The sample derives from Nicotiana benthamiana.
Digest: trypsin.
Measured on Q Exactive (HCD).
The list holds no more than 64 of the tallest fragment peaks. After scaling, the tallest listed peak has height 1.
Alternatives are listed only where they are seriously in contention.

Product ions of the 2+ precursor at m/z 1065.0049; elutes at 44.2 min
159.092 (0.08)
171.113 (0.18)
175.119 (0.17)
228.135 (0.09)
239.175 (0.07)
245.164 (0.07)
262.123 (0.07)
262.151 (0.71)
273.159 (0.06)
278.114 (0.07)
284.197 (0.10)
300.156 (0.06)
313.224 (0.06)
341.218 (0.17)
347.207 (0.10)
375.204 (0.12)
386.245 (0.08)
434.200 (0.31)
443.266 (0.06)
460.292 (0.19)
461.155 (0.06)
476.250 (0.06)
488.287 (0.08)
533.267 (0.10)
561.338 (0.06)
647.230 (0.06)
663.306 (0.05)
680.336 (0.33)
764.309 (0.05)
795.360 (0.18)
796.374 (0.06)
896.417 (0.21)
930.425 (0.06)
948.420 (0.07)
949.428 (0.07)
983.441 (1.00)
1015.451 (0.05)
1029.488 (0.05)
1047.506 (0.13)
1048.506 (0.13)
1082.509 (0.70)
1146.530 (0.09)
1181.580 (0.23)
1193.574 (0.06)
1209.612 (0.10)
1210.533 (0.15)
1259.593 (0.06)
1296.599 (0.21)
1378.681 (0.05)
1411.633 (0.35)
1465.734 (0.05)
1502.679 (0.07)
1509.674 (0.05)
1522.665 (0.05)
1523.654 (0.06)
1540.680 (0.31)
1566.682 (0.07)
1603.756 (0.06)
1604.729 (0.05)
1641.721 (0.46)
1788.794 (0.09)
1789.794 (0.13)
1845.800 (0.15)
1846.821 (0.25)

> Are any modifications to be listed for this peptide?
Nope.

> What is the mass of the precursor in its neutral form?
The calculation (m/z − 1.00728) × 2 returns 2127.995 Da.

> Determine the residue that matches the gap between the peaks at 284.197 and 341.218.
That is a gap of 57.021, so it matches glycine (G) (residue mass 57.021).

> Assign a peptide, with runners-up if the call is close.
{"GILGFTEDDVVSTDFVGDSR": "99%"}

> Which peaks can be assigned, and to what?
175.119 y1+; 262.151 y2+; 434.200 y4+; 533.267 y5+; 680.336 y6+; 795.360 y7+; 896.417 y8+; 983.441 y9+; 1082.509 y10+; 1181.580 y11+; 1296.599 y12+; 1411.633 y13+; 1540.680 y14+; 1641.721 y15+; 1788.794 y16+; 1845.800 y17+; 171.113 b2+; 284.197 b3+; 341.218 b4+; 488.287 b5+; 1047.506 b10+; 663.306 y6-NH3+; 1522.665 y14-H2O+; 1523.654 y14-NH3+; 930.425 b9-H2O+; 1029.488 b10-H2O+; 313.224 a4+; 460.292 a5+; 461.155 internal TEDD; 1048.506 b10+ 13C; 1789.794 y16+ 13C

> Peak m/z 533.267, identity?
At m/z 533.267 the ion is y5+, which denotes the last 5 residues (VGDSR), charge 1+.

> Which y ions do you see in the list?
y1, y2, y4, y5, y6, y7, y8, y9, y10, y11, y12, y13, y14, y15, y16 and y17.